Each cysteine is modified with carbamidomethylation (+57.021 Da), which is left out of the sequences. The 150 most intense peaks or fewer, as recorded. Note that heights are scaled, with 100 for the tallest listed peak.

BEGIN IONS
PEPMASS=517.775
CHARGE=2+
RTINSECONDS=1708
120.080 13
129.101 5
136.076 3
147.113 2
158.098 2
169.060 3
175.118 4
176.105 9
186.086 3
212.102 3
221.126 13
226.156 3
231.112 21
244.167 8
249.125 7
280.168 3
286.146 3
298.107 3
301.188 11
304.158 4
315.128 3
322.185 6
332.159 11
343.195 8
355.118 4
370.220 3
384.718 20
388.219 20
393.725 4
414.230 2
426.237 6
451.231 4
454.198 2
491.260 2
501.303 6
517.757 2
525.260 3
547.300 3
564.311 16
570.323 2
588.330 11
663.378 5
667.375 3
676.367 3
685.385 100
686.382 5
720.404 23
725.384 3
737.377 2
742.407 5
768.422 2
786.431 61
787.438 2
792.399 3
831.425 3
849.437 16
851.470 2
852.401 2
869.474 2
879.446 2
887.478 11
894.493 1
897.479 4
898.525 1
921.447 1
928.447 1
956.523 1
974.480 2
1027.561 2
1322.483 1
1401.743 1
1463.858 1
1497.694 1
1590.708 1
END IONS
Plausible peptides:
#1 FTTPSISGPK: probable, 90%
Calculated monoisotopic mass: 1033.5444 Da
Explained intensity: 65%
Bond coverage: 9 of 9
What each peak is:
- y1, 147.11
- y2, 244.17
- y3, 301.19
- y4, 388.22
- y5, 501.30
- y6, 588.33
- y7, 685.39
- y7(2+), 343.20
- y8, 786.43
- y8(2+), 393.73
- y9, 887.48
- b2, 249.13
- y1-18, 129.10
- y2-18, 226.16
- y6-18, 570.32
- y7-18, 667.38
- y8-18, 768.42
- y8-18(2+), 384.72
- y9-18, 869.47
- b2-18, 231.11
- b3-18, 332.16
- a2, 221.13
- Imm-F, 120.08
- y8+i, 787.44

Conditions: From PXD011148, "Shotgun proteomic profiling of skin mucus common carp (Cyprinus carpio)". This sample is of Cyprinus carpio origin. Proteolytic enzyme: trypsin. Data were collected on TripleTOF 5600.